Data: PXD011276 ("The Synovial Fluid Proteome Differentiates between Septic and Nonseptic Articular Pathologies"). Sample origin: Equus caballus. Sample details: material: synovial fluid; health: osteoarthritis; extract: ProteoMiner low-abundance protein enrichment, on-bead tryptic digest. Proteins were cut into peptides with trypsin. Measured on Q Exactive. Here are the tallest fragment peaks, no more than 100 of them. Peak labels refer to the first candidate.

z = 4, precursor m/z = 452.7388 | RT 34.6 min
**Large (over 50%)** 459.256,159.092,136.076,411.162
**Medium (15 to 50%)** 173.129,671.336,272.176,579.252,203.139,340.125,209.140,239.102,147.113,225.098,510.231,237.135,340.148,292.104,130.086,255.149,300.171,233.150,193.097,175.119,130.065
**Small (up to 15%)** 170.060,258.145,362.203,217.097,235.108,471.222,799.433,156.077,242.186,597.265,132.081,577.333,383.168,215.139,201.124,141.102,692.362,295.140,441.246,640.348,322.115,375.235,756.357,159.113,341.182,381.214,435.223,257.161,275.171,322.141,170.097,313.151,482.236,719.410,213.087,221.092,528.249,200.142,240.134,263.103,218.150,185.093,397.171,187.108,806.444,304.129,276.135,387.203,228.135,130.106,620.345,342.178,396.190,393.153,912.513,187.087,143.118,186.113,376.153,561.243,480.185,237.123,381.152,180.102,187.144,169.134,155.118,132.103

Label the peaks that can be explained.
y1 +K = 147.113, y2 +Q = 275.171, y3 +S = 362.203, y4 +P = 459.256, y6 +PD = 671.336, y7 +K = 799.433, y8 +L = 912.513, b2 +HS = 225.098, b3 +D = 340.125, b4 +A = 411.162, b5 +V = 510.231, b6 +S = 597.265, y1-NH3 = 130.086, y2-H2O = 257.161, y2-NH3 = 258.145, y4-H2O = 441.246, b3-H2O = 322.115, b4-H2O = 393.153, b6-H2O = 579.252, a4 = 383.168, a5 = 482.236, internal PSQ-H2O = 295.140, internal PSQ = 313.151, internal KPD = 341.182, internal SIW = 387.203, internal PDPS = 397.171, immonium W = 159.092

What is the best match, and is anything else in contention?
1) HSDAVSIWLKPDPSQK (prob. 0.99)

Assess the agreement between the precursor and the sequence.
Calculation gives m/z 452.7389, hence an error of -0.2 ppm.

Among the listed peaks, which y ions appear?
y1, y2, y3, y4, y6, y7 and y8.

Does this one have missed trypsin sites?
Zero missed sites.